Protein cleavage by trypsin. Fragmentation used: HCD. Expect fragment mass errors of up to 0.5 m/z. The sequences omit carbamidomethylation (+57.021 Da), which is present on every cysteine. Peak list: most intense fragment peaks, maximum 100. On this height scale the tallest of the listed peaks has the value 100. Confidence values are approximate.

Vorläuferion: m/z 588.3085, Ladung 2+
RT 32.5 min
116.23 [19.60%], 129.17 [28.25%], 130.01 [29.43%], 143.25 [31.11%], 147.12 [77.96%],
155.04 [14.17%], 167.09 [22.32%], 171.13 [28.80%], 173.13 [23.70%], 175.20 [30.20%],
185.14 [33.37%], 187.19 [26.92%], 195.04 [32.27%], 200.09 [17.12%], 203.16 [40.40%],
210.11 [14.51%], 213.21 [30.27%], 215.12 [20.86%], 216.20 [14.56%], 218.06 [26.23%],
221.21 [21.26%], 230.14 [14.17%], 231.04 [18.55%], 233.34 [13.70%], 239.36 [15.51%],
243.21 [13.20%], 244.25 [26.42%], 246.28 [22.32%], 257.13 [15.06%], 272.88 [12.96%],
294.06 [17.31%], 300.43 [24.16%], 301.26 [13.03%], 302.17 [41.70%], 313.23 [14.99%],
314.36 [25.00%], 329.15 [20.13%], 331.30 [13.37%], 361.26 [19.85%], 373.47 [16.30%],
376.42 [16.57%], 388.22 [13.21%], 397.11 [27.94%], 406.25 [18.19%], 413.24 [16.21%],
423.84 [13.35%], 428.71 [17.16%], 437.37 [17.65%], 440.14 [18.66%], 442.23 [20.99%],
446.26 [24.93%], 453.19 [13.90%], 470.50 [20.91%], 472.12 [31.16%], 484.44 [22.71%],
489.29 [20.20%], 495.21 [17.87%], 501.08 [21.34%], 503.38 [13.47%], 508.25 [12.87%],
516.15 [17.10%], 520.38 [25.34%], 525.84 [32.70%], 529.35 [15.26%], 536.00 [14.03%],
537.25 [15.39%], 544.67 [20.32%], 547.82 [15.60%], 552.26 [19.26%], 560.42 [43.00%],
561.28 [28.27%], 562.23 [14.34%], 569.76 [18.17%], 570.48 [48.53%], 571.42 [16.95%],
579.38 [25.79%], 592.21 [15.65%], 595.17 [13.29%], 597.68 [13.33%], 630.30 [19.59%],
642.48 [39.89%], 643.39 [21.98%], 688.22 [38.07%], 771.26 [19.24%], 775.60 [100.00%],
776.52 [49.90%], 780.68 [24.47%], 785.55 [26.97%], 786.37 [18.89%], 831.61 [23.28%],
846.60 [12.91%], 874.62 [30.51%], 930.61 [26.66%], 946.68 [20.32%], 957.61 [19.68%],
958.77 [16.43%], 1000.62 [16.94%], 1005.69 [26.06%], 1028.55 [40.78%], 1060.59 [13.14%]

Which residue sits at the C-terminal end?
K (lysine).

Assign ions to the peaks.
ion	m/z
y1 +K	147.12
y4 +TGT	406.25
y5 +N	520.38
y7 +PA	688.22
y8 +S	775.60
y9 +V	874.62
y10 +M	1005.69
b2 +VA	171.13
b3 +M	302.17
y1-H2O	129.17
a2	143.25
y4-H2O or y8²⁺	388.22
prec-H2O²⁺	579.38
y8 13C	776.52

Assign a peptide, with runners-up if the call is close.
VAMVSPANTGTK
Confidence: high